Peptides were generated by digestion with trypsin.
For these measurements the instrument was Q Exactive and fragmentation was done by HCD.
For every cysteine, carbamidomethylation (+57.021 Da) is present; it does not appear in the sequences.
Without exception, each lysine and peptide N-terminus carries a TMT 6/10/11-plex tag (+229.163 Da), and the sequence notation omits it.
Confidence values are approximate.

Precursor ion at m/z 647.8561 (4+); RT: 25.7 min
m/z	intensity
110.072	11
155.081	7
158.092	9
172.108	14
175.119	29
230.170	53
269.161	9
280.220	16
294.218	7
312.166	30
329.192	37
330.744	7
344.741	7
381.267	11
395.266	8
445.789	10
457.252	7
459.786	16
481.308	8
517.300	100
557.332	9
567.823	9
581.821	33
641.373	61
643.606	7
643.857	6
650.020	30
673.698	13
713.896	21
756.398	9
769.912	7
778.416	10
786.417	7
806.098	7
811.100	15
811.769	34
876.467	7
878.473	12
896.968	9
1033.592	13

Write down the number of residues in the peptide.
It has 17 residues.

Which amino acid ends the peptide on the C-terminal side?
Arginine, symbol R.

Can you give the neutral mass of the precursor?
The expression (m/z − 1.00728) × 4 evaluates to 2587.395 Da.

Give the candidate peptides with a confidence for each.
KTTEDEPSEKDALQPGR (confident)

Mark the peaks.
155.081 (internal-PG) | 158.092 (y1-NH3) | 175.119 (y1) | 230.170 (whole tag) | 294.218 (b1++) | 312.166 (y3-NH3) | 329.192 (y3) | 344.741 (b2++) | 395.266 (b3++) | 457.252 (y4) | 459.786 (b4++) | 517.300 (b5++) | 557.332 (y8++) | 581.821 (b6++) | 641.373 (y6) | 643.606 (p-NH3++++) | 643.857 (p-NH3++++ 13C) | 650.020 (b11+++) | 673.698 (b12+++) | 713.896 (y11++) | 756.398 (y7) | 778.416 (y12++) | 786.417 (internal-PSEKD) | 1033.592 (b5)

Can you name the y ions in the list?
y1, y3, y4, y6, y7, y8, y11 and y12.